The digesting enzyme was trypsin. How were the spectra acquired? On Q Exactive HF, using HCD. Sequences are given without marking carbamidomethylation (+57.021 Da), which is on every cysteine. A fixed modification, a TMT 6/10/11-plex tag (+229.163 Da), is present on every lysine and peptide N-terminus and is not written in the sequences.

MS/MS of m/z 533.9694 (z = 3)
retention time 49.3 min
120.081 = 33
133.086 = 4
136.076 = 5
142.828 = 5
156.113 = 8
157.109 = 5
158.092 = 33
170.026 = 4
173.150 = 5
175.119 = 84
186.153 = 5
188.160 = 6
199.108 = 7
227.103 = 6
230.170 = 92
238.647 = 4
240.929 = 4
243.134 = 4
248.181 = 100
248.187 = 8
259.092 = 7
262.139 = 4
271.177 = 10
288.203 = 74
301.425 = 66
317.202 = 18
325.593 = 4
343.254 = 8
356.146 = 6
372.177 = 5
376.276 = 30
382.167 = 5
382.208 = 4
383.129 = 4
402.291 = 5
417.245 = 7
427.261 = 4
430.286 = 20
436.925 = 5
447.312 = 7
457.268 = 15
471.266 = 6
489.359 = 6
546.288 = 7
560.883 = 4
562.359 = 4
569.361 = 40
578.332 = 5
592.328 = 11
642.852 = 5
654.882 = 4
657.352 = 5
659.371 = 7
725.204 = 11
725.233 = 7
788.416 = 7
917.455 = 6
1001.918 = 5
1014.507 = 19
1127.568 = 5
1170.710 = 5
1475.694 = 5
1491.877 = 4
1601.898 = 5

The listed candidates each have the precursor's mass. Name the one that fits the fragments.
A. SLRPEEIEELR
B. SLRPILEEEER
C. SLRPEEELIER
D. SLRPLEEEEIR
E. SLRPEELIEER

The answer is A. Ion types: b and y; matched: 12 for A, 5 for B, 10 for C, 9 for D and 9 for E.

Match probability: 99%
Annotation:
cleaved tag: 230.170
y1: 175.119
y2: 288.203
b3-NH3: 569.361
y1-NH3: 158.092
b2: 430.286
y8: 1014.507
b1: 317.202
b8^2: 592.328
y2-NH3: 271.177
y3: 417.245
y5: 659.371
y4: 546.288
y6: 788.416
PEE internal: 356.146
b6^2: 471.266
y7: 917.455
a2: 402.291
y1-H2O: 157.109
EEI internal: 372.177